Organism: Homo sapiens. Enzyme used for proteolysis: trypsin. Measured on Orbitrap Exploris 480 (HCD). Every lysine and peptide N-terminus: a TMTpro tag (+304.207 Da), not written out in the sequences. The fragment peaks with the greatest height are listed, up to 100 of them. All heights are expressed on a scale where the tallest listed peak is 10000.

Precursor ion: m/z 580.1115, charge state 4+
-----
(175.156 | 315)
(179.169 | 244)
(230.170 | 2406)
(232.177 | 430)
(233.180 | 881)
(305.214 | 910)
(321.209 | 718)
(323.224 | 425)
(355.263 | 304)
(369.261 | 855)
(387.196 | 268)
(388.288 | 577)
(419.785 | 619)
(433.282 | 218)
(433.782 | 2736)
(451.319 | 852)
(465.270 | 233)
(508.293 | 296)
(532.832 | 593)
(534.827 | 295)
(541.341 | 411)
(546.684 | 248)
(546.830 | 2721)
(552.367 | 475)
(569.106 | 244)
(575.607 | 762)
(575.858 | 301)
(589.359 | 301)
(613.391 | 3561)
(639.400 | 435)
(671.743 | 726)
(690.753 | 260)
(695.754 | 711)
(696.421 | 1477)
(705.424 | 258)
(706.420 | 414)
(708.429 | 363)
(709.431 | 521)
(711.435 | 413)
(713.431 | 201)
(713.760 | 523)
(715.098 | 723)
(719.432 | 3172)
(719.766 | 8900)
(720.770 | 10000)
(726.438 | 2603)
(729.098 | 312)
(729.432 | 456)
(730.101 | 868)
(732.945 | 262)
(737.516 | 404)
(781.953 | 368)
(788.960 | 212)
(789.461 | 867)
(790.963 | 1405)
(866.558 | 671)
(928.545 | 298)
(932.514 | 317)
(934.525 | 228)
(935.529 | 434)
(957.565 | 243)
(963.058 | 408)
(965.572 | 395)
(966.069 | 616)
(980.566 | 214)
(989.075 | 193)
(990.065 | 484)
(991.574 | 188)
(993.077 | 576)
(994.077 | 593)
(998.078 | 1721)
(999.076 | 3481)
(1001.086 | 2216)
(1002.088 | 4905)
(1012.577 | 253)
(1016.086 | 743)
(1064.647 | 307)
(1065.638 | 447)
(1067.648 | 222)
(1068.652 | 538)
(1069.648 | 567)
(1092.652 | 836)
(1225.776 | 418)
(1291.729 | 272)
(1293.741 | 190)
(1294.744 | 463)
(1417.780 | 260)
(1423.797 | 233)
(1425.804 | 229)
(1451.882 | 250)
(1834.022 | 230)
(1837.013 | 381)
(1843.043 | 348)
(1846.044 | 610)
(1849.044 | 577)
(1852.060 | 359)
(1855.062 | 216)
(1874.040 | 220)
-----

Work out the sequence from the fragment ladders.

In neutral form, the 4+ precursor at m/z 580.1115 has a mass of 2316.417 Da.

Here is the y series, read from the C-terminus and starting from water plus a proton (19.018):
y1 451.319: +432.301 = K(+304.21)
y2 552.367: +101.048 = T
y3 639.400: +87.033 = S
y4 696.421: +57.021 = G
y6 1225.776: +529.355 = perhaps K(+304.21) + P (order unknown)
y8 1451.882: +226.106 = perhaps E + P (order unknown)
The last y ion falls 865.54 short of MH+, which corresponds to perhaps E + K(+304.21), after taking off the terminal +304.21 (order unknown)

b ladder from the N-terminus, baseline proton = 1.007:
b1 737.516: +736.509 = K(+304.21) with the terminal +304.21
b2 866.558: +129.042 = E
b4 1092.652: +226.094 = perhaps E + P (order unknown)

Partial sequence: KE{226.094}{529.355}GSTK.

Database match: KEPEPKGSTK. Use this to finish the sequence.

- PE: calculated 226.095, observed 226.094
- PK(tmtpro): calculated 529.355, observed 529.355
Total: 2316.416 Da calculated, 2316.417 Da from the precursor.

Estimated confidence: 0.99
Peak annotations:
451.319  y1
552.367  y2
639.400  y3
696.421  y4
1225.776  y6
613.391  y6++
1451.882  y8
726.438  y8++
790.963  y9++
737.516  b1
369.261  b1++
866.558  b2
433.782  b2++
1092.652  b4
546.830  b4++
541.341  b6+++
589.359  b8+++
781.953  y9-H2O++
575.607  precursor-H2O++++
575.858  precursor-NH3++++
305.214  tag ion